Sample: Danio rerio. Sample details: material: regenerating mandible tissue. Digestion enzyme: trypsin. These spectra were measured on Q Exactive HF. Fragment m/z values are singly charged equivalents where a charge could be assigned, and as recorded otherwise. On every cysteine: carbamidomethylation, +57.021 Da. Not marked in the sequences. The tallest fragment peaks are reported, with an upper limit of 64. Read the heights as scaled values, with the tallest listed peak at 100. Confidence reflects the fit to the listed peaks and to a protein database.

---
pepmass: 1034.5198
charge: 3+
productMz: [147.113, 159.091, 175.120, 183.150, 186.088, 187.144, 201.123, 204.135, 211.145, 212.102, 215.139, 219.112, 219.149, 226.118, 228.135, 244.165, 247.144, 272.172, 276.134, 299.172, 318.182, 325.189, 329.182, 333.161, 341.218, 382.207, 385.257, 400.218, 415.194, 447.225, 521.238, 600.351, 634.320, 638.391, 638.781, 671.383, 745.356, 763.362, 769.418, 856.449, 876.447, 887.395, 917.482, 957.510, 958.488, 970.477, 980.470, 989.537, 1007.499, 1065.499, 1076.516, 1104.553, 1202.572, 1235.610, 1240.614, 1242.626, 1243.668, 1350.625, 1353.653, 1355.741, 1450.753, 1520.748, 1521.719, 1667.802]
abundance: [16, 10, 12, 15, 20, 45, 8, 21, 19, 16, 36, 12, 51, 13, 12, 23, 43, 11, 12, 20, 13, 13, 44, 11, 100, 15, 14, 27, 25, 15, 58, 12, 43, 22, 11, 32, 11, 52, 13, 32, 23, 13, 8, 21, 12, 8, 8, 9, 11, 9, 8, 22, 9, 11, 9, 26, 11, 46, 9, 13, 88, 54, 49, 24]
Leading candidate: AFVEVNEEGTEAAAATGVIATLTSMPLSPPK
P(correct): 0.90
Alternative assignments: none close
Calculated mass: 3100.5638 Da
Matched intensity: 19%
Bonds covered: 11 of 30
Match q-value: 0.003
Taxon: Danio rerio
Precursor neutral mass: 3100.538 Da
Residues whose order the peaks leave open: A1-F2, V5-V18, I19-L22, P26-S28
Fragment assignments: {"y3": 341.218, "y8": 856.449, "y2": 244.165, "y6": 638.391, "y9": 957.510, "y1": 147.113, "b4": 447.225, "y7": 769.418, "b3": 318.182, "y13": 1355.741, "b2": 219.112}